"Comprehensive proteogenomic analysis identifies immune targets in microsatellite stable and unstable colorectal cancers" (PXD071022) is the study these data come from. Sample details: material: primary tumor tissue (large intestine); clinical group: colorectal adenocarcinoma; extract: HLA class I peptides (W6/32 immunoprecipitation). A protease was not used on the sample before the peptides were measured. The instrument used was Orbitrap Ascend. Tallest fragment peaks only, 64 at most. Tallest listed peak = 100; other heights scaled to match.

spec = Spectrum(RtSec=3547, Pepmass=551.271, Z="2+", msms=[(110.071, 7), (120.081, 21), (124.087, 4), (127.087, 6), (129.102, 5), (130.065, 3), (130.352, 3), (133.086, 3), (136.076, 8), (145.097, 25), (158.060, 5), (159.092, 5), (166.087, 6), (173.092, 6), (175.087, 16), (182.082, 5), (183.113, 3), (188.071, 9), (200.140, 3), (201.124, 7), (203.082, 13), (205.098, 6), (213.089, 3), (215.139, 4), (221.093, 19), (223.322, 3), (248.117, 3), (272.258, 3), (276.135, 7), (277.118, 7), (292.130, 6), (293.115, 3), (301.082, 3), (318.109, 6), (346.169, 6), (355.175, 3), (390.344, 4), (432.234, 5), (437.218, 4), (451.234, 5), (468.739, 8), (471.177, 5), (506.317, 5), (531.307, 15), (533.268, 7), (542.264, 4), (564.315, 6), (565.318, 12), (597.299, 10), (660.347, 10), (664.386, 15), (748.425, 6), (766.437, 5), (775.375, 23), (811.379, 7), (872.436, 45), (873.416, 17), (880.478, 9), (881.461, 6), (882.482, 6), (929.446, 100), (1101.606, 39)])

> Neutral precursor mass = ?
1100.527 Da; that is (m/z − 1.00728) times 2.

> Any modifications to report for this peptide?
No modification to report.

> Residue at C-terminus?
That is tryptophan (W).

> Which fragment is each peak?
145.097 (a2), 159.092 (W immonium), 173.092 (b2), 205.098 (y1), 213.089 (int. PD), 276.135 (y2), 432.234 (y3), 531.307 (y4), 542.264 (parent-H2O^2), 597.299 (int. PDEVR), 660.347 (y5), 775.375 (y6), 872.436 (y7), 929.446 (y8)

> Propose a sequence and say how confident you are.
TAGPDEVRAW
Confidence: 99%

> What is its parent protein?
Obg-like ATPase 1 (OLA1, Q9NTK5), residues 310 to 319.

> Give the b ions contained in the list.
b2.